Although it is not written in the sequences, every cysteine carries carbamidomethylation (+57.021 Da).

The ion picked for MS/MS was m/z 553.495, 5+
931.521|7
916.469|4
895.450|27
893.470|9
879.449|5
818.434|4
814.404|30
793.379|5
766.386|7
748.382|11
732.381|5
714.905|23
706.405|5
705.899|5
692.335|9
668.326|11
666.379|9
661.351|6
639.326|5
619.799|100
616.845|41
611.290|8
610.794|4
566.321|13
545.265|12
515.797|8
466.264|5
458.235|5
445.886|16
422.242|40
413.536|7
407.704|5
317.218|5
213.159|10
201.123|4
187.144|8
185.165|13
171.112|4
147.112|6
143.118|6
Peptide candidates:
#1 KCDLHRLEEGPPVTTVLTREDGLK (0.90)
Bond coverage: 10 of 23
Protein's organism: Homo sapiens
Order not shown by the fragments: K1-G10, T18-D21, G22-L23
Fragment assignments:
ion	m/z
internal GL-CO	143.118
y1+	147.112
internal GL	171.112
internal VL-CO	185.165
internal VT	201.123
internal VL	213.159
y3+	317.218
b10+++	413.536
b11+++	445.886
y8++	466.264
y9++	515.797
y10++	566.321
b10-H2O++	610.794
b10-NH3++	611.290
y11++	616.845
b10++	619.799
y12++	666.379
b11++	668.326
y13-H2O++	705.899
y13-H2O++ M+1	706.405
y13++	714.905
b13++	766.386
b6-NH3+	793.379
y7+	818.434
y8+	931.521

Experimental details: The sample was prepared from Homo sapiens. The digestion used trypsin. For these spectra the fragmentation method was HCD.